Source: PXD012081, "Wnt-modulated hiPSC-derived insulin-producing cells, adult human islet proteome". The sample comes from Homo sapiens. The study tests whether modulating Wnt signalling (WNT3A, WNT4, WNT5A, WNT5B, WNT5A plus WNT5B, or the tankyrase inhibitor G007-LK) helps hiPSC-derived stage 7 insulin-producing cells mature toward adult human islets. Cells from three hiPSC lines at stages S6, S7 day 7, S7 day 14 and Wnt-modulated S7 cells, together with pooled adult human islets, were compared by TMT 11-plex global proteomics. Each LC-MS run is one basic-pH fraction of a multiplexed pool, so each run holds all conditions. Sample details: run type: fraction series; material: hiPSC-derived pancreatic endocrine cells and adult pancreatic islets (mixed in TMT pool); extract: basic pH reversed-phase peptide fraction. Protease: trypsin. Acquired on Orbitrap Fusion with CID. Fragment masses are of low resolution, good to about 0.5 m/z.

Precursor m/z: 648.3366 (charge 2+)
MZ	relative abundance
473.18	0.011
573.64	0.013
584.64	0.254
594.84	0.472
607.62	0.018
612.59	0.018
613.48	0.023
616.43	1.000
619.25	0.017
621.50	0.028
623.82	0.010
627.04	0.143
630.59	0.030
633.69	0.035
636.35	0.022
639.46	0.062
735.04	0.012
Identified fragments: 639.46 -> prec-H2O(2+)
Candidate peptides:
1) [+229.1629]-M[+15.9949]ENLM[+15.9949]QIR [60%]
Precursor neutral mass: 1294.659 Da